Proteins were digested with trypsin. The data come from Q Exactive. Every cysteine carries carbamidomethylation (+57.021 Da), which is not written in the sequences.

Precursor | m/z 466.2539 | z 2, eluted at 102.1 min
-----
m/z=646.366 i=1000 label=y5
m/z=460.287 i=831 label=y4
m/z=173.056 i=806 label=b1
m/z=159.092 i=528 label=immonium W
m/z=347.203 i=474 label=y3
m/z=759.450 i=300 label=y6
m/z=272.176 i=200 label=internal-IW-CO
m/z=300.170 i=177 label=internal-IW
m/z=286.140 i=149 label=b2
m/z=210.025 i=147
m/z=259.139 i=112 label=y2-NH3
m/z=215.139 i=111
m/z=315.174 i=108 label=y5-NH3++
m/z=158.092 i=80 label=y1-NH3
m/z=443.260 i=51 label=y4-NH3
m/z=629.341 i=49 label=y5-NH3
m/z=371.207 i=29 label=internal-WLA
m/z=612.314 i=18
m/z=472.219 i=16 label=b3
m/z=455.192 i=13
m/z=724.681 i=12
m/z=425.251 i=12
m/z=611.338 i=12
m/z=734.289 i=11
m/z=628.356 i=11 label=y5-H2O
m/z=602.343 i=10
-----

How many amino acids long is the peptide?
A total of 7 residues.

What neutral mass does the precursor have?
In daltons, 930.493, from (m/z − 1.00728) × 2.

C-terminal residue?
Arginine, written R.

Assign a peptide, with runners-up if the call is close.
[Carbamyl]-EIWLATR (good)

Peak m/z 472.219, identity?
The signal at m/z 472.219 is annotated b3: the first 3 residues (EIW), charge 1+.

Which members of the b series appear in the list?
b1, b2 and b3.

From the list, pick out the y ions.
y3, y4, y5 and y6.

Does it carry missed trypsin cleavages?
No site was missed.